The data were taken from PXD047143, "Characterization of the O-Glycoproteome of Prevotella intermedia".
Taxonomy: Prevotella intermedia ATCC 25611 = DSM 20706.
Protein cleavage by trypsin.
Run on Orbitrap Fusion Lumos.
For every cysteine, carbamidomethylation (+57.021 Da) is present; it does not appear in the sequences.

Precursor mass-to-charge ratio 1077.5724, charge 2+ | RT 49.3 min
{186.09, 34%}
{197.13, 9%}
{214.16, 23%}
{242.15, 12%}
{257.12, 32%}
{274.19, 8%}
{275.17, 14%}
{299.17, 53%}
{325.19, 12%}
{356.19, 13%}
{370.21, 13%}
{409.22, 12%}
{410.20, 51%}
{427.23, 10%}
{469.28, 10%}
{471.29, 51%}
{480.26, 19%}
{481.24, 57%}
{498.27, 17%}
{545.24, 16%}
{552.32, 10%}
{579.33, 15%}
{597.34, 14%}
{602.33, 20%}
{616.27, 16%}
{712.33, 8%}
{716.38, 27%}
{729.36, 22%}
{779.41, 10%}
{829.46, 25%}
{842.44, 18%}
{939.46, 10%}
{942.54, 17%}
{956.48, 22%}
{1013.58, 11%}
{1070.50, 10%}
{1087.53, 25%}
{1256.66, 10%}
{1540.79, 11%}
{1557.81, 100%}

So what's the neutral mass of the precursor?
2153.130 Da, i.e. (m/z − 1.00728) × 2.

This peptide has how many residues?
The peptide has 21 residues.

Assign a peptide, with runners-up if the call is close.
QIGQAVPGFNEALLNMPVGAK (almost certain)

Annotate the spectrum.
186.09: internal GQ, 197.13: internal VP, 214.16: a2+, 242.15: b2+, 257.12: internal GQA, 275.17: y3+, 299.17: b3+, 325.19: internal AVPG, 356.19: internal GQAV, 370.21: internal IGQA, 409.22: b4-H2O+, 410.20: b4-NH3+, 427.23: b4+, 471.29: y5+, 480.26: b5-H2O+, 481.24: b5-NH3+, 498.27: b5+, 545.24: internal PGFNE, 579.33: b6-H2O+, 597.34: b6+, 602.33: y6+, 616.27: internal PGFNEA, 716.38: y7+, 779.41: y15++, 829.46: y8+, 942.54: y9+, 1013.58: y10+, 1256.66: y12+, 1540.79: y15-NH3+, 1557.81: y15+

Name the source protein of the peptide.
Peptidyl-prolyl cis-trans isomerase (CUC04_07050, A0A2G9IHC6), residues 229 to 249 (not unique: other genes encoding it, 11).